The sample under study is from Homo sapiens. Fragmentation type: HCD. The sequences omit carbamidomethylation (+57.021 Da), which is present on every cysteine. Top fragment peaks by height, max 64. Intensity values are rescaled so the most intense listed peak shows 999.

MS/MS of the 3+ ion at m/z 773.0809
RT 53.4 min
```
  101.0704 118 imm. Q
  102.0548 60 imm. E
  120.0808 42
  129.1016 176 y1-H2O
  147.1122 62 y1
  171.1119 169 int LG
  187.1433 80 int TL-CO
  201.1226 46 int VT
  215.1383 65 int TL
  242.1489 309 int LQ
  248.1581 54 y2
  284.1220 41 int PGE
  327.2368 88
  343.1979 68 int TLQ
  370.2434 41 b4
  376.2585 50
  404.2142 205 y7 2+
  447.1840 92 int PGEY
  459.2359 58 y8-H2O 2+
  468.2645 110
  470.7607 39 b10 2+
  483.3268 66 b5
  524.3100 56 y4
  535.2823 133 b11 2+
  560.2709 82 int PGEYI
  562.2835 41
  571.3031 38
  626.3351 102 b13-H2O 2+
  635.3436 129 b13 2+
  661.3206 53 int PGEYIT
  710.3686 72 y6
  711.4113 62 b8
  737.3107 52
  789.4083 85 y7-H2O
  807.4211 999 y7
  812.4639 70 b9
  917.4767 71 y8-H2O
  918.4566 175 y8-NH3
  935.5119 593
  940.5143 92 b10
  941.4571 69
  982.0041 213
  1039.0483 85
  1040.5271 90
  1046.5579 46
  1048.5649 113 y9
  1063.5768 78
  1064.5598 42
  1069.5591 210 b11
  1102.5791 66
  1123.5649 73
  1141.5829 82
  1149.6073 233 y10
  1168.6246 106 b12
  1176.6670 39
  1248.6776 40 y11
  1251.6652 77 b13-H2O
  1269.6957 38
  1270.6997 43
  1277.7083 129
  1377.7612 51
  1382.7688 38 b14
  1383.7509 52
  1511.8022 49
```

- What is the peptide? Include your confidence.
  1. KLGALGGNTQEVTLQPGEYITK [99%]